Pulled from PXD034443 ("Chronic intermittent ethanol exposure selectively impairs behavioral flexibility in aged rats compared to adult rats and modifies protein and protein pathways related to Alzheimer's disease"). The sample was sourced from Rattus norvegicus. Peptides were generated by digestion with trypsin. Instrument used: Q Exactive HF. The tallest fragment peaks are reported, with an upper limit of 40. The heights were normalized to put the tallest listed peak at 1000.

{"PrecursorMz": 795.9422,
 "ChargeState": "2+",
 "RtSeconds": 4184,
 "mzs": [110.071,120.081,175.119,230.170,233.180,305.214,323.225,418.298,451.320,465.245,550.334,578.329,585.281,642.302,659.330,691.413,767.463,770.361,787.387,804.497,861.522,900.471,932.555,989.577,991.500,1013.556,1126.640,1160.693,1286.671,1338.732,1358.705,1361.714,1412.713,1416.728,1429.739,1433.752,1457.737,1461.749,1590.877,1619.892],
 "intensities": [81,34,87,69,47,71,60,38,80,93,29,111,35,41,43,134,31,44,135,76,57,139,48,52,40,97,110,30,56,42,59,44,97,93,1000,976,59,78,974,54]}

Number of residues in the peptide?
12 residues.

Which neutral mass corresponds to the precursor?
Take the m/z, subtract 1.00728, multiply what remains by 2, and you get 1589.870 Da.

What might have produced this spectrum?
[TMTpro]-C[Carbamidomethyl]LIIGAGPC[Carbamidomethyl]GLR
Assignment confidence: 99%

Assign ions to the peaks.
y1 at 175.12 | y6 at 659.33 | y8 at 787.39 | y9 at 900.47 | y10 at 1013.56 | y11 at 1126.64 | b1 at 465.25 | b2 at 578.33 | b3 at 691.41 | b4 at 804.50 | b5 at 861.52 | b6 at 932.56 | b7 at 989.58 | y5-NH3 at 585.28 | y6-NH3 at 642.30 | y8-NH3 at 770.36 | a2 at 550.33 | parent at 1590.88 | intact tag at 305.21